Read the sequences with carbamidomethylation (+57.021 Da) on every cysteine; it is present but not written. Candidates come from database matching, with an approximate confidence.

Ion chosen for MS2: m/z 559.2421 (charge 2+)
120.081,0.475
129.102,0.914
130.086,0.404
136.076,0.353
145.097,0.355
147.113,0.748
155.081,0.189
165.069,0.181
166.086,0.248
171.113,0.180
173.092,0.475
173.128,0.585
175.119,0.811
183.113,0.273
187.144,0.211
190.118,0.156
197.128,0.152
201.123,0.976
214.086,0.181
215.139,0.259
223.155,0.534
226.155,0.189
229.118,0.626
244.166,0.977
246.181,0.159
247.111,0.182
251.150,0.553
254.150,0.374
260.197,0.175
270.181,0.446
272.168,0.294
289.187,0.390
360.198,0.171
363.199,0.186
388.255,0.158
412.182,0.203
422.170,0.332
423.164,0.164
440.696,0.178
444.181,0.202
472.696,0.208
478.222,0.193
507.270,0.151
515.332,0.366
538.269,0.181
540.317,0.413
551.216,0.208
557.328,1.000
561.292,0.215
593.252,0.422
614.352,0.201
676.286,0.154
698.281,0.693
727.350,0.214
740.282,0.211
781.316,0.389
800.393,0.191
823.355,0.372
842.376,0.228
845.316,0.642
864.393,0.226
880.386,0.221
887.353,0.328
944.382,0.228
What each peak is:
120.081  imm F
129.102  y1-18
130.086  y1-17
145.097  a2
147.113  y1
155.081  b2-18
173.092  b2
244.166  a3
254.150  b3-18
422.170  y3
423.164  y6(2+)
440.696  y7-64(2+)
472.696  y7(2+)
551.216  y4
698.281  y5
781.316  y6-64
845.316  y6
880.386  y7-64
944.382  y7
Candidate peptides:
  ATVM[Oxidation]FECDK with an M+1 precursor, 0.90
Elemental formula: C46H73N11O17S2
Theoretical neutral mass: 1115.4627 Da
Share of listed intensity explained: 37%
Backbone bonds with an ion: 6 of 8
Precursor neutral mass: 1116.470 Da (M+1 peak)
Probably mixed in: VEFM[Oxidation]DDTSR [z=2] - y1 175.119, b2 229.118, y3 363.199, y4 478.222, y5 593.252, y7 887.353

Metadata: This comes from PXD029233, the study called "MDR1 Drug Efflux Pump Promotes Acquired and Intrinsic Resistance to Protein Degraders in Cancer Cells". This one is from Homo sapiens. Conditions of this sample: strain: SUM159; material: cancer cells; resistance: MZ1-resistant; extract: total proteome. Digestion: trypsin. The data were collected using HCD fragmentation.